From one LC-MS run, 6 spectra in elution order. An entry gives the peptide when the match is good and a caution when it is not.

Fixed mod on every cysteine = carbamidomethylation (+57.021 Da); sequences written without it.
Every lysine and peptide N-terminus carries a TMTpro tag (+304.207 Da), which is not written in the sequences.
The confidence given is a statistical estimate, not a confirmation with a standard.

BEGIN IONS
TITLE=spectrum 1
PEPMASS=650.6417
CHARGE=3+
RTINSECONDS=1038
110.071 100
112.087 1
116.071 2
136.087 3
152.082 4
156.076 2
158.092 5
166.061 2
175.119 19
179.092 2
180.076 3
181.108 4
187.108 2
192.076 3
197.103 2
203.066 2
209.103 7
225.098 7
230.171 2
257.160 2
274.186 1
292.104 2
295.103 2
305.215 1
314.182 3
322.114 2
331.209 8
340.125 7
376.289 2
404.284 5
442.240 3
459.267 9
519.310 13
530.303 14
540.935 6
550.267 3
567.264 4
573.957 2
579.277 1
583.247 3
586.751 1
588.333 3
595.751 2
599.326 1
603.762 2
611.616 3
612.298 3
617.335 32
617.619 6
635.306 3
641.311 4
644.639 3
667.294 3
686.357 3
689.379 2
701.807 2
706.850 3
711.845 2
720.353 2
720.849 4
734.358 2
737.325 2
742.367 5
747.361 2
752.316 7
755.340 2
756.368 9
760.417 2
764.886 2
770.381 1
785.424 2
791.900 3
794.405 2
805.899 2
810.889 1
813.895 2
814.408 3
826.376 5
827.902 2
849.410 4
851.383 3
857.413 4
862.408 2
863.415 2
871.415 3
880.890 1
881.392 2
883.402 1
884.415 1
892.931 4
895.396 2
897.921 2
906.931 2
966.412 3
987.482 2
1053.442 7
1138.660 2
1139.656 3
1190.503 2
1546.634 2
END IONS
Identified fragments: no ion series assigned
Call: unassigned

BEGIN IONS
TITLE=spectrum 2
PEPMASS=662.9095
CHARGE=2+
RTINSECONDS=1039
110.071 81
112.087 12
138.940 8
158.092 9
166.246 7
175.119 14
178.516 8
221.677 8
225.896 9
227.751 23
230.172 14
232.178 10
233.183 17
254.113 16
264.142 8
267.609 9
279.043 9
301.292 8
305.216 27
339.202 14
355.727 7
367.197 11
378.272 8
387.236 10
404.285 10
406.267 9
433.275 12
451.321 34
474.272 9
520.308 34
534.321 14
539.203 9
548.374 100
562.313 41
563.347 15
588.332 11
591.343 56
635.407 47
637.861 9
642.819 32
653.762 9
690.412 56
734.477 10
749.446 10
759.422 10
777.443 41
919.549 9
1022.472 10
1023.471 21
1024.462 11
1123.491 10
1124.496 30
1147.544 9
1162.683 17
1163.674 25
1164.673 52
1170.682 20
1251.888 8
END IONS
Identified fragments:
548.374,y2
690.412,b4
591.343,b3
635.407,y3
777.443,b5
451.321,y1
520.308,b2
305.216,cleaved tag
563.347,a3
734.477,y4
749.446,a5
406.267,b1
919.549,y6
378.272,a1
Call: TNAVSPK 90%
Molecular formula: C46[13C]14H103N11[15N]4O17; Protein match: Dynamin-binding protein (DNMBP, Q6XZF7); Order taken from the database: none

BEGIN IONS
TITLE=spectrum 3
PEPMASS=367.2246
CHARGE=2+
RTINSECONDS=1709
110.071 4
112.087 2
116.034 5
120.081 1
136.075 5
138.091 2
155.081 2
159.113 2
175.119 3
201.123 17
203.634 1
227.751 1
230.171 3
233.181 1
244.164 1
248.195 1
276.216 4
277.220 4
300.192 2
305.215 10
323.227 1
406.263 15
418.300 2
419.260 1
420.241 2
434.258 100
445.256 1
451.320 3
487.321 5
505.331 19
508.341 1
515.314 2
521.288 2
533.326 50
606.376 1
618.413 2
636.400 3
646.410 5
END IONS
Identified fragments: no ion series assigned
Call: not identified

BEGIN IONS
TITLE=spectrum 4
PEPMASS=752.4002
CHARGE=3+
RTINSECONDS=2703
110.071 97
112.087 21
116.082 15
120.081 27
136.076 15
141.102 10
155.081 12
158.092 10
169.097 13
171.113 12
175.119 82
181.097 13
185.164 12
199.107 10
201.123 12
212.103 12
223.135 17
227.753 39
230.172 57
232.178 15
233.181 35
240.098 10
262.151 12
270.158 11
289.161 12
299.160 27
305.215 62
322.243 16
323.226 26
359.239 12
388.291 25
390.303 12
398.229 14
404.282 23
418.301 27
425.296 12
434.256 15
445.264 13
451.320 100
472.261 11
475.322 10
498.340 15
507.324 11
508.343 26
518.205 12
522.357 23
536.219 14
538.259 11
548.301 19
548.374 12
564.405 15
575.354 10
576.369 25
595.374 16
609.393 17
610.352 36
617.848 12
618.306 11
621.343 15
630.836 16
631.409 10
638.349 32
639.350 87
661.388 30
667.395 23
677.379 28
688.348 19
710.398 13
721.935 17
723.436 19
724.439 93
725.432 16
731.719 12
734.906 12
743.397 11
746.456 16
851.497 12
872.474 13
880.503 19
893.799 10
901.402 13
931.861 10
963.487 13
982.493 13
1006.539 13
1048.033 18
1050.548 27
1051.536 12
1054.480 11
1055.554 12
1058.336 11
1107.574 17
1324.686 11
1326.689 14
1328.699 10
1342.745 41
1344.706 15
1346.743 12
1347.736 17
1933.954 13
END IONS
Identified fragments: no ion series assigned
Call: no peptide assigned

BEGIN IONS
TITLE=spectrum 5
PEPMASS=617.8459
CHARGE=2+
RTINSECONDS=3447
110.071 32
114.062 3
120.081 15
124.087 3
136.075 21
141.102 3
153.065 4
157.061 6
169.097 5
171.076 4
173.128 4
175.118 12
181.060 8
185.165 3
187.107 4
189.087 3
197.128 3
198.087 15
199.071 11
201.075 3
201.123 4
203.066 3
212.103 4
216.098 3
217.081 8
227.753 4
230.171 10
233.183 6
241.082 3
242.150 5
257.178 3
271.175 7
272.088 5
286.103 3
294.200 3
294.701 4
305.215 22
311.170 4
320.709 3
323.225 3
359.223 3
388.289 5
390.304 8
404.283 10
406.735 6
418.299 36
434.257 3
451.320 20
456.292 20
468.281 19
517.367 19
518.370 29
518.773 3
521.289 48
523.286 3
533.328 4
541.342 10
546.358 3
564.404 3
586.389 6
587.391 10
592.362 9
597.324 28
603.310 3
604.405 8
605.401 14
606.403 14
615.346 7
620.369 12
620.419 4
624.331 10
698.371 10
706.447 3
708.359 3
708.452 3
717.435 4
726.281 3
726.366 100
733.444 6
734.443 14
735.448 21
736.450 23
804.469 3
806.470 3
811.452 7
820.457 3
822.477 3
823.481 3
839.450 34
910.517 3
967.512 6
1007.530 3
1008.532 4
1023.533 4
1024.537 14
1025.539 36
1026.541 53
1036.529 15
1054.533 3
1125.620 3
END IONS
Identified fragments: no ion series assigned
Call: unidentified

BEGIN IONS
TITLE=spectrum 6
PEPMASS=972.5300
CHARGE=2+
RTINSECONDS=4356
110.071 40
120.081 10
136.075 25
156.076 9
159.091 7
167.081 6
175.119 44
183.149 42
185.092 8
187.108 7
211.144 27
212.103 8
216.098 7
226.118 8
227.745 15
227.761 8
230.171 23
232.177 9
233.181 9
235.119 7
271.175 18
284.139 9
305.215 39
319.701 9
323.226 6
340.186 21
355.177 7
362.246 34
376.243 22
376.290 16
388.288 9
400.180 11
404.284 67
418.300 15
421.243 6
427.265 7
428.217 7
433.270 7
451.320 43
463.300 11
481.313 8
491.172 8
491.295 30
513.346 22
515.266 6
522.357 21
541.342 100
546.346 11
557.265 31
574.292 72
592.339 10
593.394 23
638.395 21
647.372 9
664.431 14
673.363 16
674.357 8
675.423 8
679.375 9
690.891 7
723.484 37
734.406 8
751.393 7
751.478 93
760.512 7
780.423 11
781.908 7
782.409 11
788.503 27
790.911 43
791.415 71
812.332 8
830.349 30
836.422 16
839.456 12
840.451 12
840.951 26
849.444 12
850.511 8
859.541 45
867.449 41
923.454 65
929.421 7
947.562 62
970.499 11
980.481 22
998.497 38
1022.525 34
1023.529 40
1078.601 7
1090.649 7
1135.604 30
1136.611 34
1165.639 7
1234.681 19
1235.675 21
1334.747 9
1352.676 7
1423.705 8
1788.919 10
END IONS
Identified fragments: no ion series assigned
Call: none found

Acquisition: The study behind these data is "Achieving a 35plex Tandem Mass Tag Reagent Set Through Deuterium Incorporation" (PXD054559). organism=Homo sapiens. Experimental condition: material: cells. Enzyme used for proteolysis: trypsin. Fragment ions were generated by HCD.